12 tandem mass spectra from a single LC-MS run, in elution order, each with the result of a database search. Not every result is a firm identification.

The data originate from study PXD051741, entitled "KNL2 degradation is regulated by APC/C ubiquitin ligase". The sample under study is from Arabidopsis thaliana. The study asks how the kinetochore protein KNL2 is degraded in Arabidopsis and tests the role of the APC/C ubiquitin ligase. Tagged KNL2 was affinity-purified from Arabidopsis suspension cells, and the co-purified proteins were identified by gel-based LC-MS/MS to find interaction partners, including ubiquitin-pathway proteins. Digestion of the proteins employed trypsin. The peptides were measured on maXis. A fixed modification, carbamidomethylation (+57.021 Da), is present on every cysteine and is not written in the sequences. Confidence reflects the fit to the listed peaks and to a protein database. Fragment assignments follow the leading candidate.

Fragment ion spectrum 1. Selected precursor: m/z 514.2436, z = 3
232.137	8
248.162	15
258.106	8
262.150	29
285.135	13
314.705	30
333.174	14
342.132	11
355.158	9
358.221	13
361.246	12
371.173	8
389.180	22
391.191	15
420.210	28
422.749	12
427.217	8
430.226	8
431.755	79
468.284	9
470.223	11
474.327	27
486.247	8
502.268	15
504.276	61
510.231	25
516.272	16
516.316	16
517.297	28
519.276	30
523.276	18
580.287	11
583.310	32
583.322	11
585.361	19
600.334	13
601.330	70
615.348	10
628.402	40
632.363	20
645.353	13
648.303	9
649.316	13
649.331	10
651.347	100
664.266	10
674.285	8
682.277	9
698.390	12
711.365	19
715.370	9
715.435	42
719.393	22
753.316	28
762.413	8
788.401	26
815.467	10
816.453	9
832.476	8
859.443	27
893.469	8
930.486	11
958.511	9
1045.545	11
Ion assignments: 262.150 = y2, 391.191 = y3, 504.276 = y4, 651.347 = y5, 788.401 = y6, 859.443 = y7, 430.226 = y7^2+, 958.511 = y8, 1045.545 = y9, 523.276 = y9^2+, 649.316 = y11^2+, 682.277 = b6, 753.316 = b7, 664.266 = b6-H2O
Putative IDs:
1. DQHN[Deamidated]SVAHFLESR (high)
Modified residues: deamidation on N4

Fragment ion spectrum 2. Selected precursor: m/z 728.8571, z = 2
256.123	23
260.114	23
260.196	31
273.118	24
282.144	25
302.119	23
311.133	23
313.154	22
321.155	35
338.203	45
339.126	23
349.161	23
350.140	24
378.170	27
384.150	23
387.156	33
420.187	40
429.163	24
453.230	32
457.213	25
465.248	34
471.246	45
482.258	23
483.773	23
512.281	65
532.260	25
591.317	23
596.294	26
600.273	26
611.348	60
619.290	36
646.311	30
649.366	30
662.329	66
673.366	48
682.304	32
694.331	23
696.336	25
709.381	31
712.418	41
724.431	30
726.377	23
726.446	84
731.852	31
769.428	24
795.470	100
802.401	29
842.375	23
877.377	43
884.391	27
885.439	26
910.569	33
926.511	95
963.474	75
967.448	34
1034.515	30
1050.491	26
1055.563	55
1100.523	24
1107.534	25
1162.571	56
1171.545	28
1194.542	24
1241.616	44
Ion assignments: 260.196 = y2, 512.281 = y4, 611.348 = y5, 724.431 = y6, 795.470 = y7, 926.511 = y8, 1241.616 = y11, 273.118 = b4, 384.150 = b5-H2O, 465.248 = int(LVDH)
Putative IDs:
1. GSAGEEMALVDHLK (very high)
Modified residues: none

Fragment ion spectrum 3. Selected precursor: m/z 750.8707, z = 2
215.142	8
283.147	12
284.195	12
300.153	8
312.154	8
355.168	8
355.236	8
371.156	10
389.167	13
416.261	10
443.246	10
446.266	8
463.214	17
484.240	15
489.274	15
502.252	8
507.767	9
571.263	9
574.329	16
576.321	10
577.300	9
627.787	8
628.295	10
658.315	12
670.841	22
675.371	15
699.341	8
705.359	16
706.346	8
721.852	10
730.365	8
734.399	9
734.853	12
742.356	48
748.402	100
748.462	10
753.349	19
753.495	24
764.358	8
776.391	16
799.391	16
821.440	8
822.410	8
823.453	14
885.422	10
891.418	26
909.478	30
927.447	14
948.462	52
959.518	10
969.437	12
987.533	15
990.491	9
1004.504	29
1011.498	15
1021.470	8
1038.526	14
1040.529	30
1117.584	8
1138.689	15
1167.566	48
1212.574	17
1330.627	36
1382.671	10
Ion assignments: 416.261 = y3, 574.329 = y5, 675.371 = y6, 909.478 = y8, 1038.526 = y9, 1167.566 = y10, 1330.627 = y11, 463.214 = b3, 742.356 = p-NH3^2+
Putative IDs:
1. [Acetyl]-KYEESFTSALQR (high)
Modified residues: acetylation on the N-terminus

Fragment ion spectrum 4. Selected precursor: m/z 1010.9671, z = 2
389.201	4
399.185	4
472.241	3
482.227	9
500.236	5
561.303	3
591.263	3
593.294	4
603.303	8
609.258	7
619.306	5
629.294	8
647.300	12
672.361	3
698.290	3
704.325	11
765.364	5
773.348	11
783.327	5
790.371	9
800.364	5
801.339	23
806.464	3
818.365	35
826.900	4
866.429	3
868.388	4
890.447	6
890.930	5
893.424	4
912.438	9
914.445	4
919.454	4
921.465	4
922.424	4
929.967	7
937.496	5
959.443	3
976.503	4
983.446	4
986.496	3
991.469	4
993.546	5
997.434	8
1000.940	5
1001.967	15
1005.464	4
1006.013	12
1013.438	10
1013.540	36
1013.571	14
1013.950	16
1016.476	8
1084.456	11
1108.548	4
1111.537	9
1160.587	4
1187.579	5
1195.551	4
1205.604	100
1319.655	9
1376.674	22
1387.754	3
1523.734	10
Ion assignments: 868.388 = y7, 997.434 = y8, 1084.456 = y9, 647.300 = y5-NH3, 1001.967 = p-NH3^2+
Putative IDs:
1. YSSTAAELLSEGM[Oxidation]ETTWK at M+1 (low)

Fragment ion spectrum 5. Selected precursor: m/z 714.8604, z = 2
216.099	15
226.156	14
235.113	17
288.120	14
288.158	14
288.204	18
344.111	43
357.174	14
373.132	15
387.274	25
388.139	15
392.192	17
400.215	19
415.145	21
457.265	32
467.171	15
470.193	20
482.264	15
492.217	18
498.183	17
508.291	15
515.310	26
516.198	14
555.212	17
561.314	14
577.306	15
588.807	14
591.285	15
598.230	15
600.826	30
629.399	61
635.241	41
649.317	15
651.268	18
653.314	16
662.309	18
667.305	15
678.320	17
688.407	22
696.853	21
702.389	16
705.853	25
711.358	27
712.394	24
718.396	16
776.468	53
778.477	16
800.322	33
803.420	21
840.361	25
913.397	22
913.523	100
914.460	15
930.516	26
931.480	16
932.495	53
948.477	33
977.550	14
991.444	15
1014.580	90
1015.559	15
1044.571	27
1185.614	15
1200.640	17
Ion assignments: 288.204 = y2, 387.274 = y3, 629.399 = y5, 776.468 = y6, 913.523 = y7, 457.265 = y7^2+, 1014.580 = y8, 1200.640 = y10, 600.826 = y10^2+, 344.111 = b3, 415.145 = b4, 516.198 = b5, 800.322 = b7, 913.397 = b8, 498.183 = b5-H2O, 635.241 = b6-H2O, 705.853 = p-H2O^2+, 288.120 = int(DAT)
Putative IDs:
1. [Acetyl]-ADDATHFLEVIR (high)
Modified residues: acetylation on the N-terminus
Species: Arabidopsis thaliana

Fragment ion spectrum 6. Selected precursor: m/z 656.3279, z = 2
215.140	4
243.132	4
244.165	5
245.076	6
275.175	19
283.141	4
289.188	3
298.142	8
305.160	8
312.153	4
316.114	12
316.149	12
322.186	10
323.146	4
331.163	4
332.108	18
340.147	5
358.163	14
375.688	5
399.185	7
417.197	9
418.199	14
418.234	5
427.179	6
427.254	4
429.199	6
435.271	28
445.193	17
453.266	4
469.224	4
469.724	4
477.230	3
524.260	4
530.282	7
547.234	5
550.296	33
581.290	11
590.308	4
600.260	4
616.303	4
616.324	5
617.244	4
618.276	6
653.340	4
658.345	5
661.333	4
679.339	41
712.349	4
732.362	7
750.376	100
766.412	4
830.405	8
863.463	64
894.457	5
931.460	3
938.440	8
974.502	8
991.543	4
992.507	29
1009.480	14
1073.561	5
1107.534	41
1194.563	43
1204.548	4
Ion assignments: 289.188 = y3, 418.234 = y4, 581.290 = y5, 894.457 = y8, 1009.480 = y9, 418.199 = b3, 547.234 = b4, 618.276 = b5, 600.260 = b5-H2O, 275.175 = a2
Putative IDs:
1. [Delta:H(2)C(2)]-LYDEALYEAAK (low)

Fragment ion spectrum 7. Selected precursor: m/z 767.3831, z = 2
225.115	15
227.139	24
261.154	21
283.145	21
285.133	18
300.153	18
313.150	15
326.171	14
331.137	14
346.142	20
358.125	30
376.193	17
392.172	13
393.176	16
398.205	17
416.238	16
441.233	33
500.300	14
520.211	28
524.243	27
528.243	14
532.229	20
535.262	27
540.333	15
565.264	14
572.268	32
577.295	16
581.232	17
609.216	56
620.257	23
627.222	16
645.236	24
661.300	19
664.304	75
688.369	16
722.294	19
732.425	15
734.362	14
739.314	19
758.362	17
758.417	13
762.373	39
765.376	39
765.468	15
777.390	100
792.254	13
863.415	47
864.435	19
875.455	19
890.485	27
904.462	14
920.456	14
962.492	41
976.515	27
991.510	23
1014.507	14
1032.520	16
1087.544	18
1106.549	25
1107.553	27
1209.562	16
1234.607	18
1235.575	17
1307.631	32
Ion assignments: 577.295 = y5, 762.373 = y7, 863.415 = y8, 962.492 = y9, 1307.631 = y12, 227.139 = b2, 441.233 = b4, 572.268 = b5
Putative IDs:
1. [Delta:H(2)C(2)]-TVVDMVTGQLSDSR (very low)

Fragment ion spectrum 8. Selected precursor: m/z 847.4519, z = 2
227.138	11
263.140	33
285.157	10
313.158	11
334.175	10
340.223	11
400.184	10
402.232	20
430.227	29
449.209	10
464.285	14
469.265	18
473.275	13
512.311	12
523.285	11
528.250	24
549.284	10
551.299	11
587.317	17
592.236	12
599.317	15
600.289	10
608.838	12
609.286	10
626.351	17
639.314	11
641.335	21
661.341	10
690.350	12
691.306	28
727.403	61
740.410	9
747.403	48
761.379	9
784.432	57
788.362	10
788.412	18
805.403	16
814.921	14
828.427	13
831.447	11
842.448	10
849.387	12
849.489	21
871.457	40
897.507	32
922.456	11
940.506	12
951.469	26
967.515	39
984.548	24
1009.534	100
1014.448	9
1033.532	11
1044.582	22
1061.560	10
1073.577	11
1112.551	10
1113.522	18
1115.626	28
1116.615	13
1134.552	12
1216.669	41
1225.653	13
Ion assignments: 430.227 = y4, 727.403 = y7, 940.506 = y9, 1112.551 = y11, 1225.653 = y12, 227.138 = b2, 340.223 = b3, 469.265 = b4, 967.515 = b9, 761.379 = y15-NH3^2+, 1134.552 = b11-NH3
Putative IDs:
1. [Acetyl]-LAIELGDNVPSLPEGK (very low)

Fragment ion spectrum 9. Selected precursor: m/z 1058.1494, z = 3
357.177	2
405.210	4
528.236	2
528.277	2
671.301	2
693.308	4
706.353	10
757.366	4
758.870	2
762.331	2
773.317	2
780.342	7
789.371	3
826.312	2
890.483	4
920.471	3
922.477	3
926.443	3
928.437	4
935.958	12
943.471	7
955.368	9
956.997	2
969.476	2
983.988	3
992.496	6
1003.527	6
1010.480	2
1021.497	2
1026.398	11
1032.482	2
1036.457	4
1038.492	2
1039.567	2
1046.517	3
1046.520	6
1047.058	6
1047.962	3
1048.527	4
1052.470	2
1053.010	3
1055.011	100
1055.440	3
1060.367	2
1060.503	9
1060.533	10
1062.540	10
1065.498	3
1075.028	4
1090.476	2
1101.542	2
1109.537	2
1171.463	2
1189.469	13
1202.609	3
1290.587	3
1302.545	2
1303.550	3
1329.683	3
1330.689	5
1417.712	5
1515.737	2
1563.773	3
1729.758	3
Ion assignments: 826.312 = y6, 955.368 = y7, 1026.398 = y8, 1189.469 = y9, 1302.545 = y10, 773.317 = y12^2+, 1729.758 = y14, 1036.457 = y17^2+, 943.471 = b9, 1101.542 = b11, 1171.463 = y9-H2O, 926.443 = b9-NH3, 1052.470 = p-NH3^3+, 1303.550 = y10 isotope
Putative IDs:
1. MVAVQSNNVSAVNEALNEIYAEEEDYDR (high)
Modified residues: none

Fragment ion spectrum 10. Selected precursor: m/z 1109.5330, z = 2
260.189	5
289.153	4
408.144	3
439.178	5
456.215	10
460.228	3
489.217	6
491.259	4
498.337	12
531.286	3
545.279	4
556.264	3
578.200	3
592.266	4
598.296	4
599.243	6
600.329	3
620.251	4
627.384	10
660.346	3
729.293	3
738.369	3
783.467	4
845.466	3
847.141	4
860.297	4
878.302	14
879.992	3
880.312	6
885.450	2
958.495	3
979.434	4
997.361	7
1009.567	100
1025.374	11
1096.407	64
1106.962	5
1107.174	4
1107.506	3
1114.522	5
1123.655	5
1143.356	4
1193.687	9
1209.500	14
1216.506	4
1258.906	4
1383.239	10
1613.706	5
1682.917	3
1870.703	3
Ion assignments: 498.337 = y4, 627.384 = y5, 783.467 = y7, 1009.567 = y9, 1193.687 = y11, 289.153 = b2, 878.302 = b7, 1025.374 = b8, 1096.407 = b9, 1209.500 = b10, 860.297 = b7-H2O
Putative IDs:
1. [Delta:H(2)C(2)]-VYDDEDDFALPEGVEPLLR (low)

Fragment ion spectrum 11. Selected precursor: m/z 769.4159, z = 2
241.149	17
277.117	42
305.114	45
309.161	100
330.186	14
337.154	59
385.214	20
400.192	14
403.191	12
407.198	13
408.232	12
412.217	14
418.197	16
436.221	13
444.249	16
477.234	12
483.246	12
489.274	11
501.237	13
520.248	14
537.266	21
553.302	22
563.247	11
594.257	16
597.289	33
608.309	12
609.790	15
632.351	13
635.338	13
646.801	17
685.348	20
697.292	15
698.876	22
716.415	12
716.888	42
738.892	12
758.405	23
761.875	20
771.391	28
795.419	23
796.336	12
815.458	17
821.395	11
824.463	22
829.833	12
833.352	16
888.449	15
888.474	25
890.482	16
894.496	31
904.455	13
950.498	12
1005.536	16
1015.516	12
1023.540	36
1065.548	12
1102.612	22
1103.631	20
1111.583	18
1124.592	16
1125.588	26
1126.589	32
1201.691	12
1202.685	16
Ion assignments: 888.474 = y8, 1102.612 = y10, 1201.691 = y11, 337.154 = b2, 436.221 = b3, 537.266 = b4, 444.249 = y4-NH3, 632.351 = b5-H2O, 309.161 = a2, 408.232 = a3, 1202.685 = y11 isotope
Putative IDs:
1. [Delta:H(2)C(2)]-FYVTLQDAITNVK (low)

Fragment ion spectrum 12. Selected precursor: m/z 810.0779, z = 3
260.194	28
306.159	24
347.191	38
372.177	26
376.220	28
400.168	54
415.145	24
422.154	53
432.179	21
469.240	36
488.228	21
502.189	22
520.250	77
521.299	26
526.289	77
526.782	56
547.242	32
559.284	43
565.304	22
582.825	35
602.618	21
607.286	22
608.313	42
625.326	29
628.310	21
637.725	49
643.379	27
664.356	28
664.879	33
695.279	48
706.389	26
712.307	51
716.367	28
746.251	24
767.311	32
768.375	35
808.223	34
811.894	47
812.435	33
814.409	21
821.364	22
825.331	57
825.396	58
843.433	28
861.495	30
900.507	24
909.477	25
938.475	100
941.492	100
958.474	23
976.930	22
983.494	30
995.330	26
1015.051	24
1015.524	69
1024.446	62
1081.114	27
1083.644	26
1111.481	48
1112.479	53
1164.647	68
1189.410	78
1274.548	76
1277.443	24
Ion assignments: 260.194 = y2, 861.495 = y7, 664.356 = y11^2+, 843.433 = y15^2+, 941.492 = y17^2+, 400.168 = b3, 547.242 = b4, 814.409 = b7, 372.177 = a3
Putative IDs:
1. [Acetyl]-EDLFPVADATAFFTDLHHVLK (low)